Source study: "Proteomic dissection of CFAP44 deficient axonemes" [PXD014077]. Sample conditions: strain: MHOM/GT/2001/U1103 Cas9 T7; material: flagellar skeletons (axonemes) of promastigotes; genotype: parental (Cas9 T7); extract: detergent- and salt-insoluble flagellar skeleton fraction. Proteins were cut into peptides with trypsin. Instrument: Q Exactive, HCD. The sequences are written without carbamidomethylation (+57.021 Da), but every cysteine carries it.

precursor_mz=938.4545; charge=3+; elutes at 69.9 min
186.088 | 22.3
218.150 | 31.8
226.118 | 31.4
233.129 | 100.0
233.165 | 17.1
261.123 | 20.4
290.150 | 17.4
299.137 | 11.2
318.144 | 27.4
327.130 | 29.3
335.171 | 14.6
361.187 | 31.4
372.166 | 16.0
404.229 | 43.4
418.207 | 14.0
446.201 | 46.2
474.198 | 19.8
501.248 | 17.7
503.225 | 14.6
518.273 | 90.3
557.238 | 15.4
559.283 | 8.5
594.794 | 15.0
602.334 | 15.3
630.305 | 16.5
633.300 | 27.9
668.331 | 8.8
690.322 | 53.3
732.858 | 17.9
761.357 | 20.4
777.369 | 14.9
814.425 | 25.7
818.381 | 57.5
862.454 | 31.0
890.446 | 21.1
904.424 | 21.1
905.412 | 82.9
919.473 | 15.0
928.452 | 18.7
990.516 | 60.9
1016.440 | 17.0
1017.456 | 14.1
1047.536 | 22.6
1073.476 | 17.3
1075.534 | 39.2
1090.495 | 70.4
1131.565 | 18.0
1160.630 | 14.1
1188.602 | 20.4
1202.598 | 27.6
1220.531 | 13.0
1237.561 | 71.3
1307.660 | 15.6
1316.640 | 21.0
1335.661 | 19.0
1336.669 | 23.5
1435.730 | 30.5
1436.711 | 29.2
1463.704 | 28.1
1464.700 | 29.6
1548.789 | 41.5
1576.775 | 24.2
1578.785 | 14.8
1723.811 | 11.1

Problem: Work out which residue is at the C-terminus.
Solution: Lysine, i.e. K.

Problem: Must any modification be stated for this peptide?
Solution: Yes, the peptide carries deamidation on N22.

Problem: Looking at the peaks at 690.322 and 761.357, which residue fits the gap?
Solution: The distance between the peaks is 71.035, which fits the residue mass of alanine (A), 71.037.

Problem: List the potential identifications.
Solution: AGPYGQLFRPDNFIFGQSGAGN(deam)NWAK
Match confidence: 95%

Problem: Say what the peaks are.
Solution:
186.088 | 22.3 int. GQ
218.150 | 31.8 y2
226.118 | 31.4 b3
233.129 | 100.0 int. PY-CO
233.165 | 17.1 none
261.123 | 20.4 int. PY
290.150 | 17.4 none
299.137 | 11.2 none
318.144 | 27.4 int. GPY
327.130 | 29.3 int. PDN
335.171 | 14.6 none
361.187 | 31.4 none
372.166 | 16.0 int. NWA
404.229 | 43.4 y3
418.207 | 14.0 a5
446.201 | 46.2 b5
474.198 | 19.8 int. PDNF
501.248 | 17.7 y4-NH3
503.225 | 14.6 none
518.273 | 90.3 y4
557.238 | 15.4 b6-NH3
559.283 | 8.5 none
594.794 | 15.0 none
602.334 | 15.3 none
630.305 | 16.5 none
633.300 | 27.9 y5
668.331 | 8.8 none
690.322 | 53.3 y6
732.858 | 17.9 none
761.357 | 20.4 y7
777.369 | 14.9 none
814.425 | 25.7 none
818.381 | 57.5 y8
862.454 | 31.0 none
890.446 | 21.1 none
904.424 | 21.1 none
905.412 | 82.9 y9
919.473 | 15.0 none
928.452 | 18.7 none
990.516 | 60.9 b9
1016.440 | 17.0 y10-NH3
1017.456 | 14.1 none
1047.536 | 22.6 none
1073.476 | 17.3 y11-NH3
1075.534 | 39.2 none
1090.495 | 70.4 y11
1131.565 | 18.0 none
1160.630 | 14.1 none
1188.602 | 20.4 none
1202.598 | 27.6 b11
1220.531 | 13.0 y12-NH3
1237.561 | 71.3 y12
1307.660 | 15.6 none
1316.640 | 21.0 b12
1335.661 | 19.0 none
1336.669 | 23.5 none
1435.730 | 30.5 none
1436.711 | 29.2 none
1463.704 | 28.1 b13
1464.700 | 29.6 b13 iso1
1548.789 | 41.5 none
1576.775 | 24.2 none
1578.785 | 14.8 none
1723.811 | 11.1 none

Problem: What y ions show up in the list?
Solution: y2, y3, y4, y5, y6, y7, y8, y9, y11 and y12.

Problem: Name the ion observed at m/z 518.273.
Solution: Peak at m/z 518.273, assigned y4: the last 4 residues (NWAK), charge 1+.

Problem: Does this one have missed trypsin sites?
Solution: Count: 0.

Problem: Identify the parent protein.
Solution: Tubulin beta chain (LMXM_32_0794, E9B3R4), residues 128 to 153 (other genes whose proteins hold it: 3).